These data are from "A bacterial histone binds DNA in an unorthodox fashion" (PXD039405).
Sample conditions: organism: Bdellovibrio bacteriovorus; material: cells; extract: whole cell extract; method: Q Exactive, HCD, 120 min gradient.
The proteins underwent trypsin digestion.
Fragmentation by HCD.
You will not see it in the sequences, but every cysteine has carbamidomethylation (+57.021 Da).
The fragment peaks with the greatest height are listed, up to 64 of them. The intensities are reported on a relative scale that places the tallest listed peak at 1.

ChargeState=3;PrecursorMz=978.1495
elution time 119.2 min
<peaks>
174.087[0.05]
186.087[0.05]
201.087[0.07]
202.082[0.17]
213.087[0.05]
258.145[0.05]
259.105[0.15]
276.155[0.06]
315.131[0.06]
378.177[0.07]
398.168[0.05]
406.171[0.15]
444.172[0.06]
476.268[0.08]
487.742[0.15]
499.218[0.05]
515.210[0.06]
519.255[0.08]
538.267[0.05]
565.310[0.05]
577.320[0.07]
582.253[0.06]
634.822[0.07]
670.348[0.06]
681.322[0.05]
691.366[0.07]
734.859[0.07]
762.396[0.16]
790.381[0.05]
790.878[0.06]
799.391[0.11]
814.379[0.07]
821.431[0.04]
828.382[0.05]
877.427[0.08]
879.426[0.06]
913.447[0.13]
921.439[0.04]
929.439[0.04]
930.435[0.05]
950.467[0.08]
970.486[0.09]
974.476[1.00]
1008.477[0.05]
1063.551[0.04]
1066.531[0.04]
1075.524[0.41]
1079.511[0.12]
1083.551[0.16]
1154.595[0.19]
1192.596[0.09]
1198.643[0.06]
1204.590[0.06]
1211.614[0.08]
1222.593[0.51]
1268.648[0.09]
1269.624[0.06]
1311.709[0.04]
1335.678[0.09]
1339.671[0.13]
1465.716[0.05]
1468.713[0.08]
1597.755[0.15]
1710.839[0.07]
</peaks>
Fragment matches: 974.476 (y9), 1222.593 (y11), 1075.524 (y10), 1154.595 (b12), 202.082 (b2), 762.396 (y7), 1083.551 (b11), 259.105 (b3), 487.742 (y9 2+), 406.171 (b4), 1597.755 (b17), 913.447 (b9), 1339.671 (b15), 799.391 (b17 2+), 1335.678 (y12), 1268.648 (b14), 1468.713 (b16), 519.255 (b5), 877.427 (y8), 1211.614 (b13), 476.268 (y4), 691.366 (y6), 634.822 (b14 2+), 814.379 (b8), 577.320 (y5), 378.177 (a4), 734.859 (b16 2+), 1710.839 (b18), 201.087 (int. AE), 790.878 (b17-NH3 2+), 1204.590 (y11-H2O), 670.348 (b15 2+), 315.131 (int. GGAE), 276.155 (y2), 538.267 (y10 2+), 790.381 (b17-H2O 2+), 186.087 (int. AN), 398.168 (int. PDAN), 258.145 (y2-H2O), 213.087 (int. PD), 174.087 (a2), 1066.531 (b11-NH3)
Call: NSGFIASHVGLAGGAEEIFTPDANTTVEK
Probability: 0.98
Chemical formula: C128H198N34O45; Theoretical neutral mass: 2931.4250 Da; Intensity explained: 81%; Bonds covered: 22 of 28; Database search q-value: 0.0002; Protein: ATP-dependent 6-phosphofructokinase (pfkA, A0A1Z3N4X1); Precursor neutral mass: 2931.427 Da; Order taken from the database: N1-S2, A6-H8, G10-L11, T26-V27, E28-K29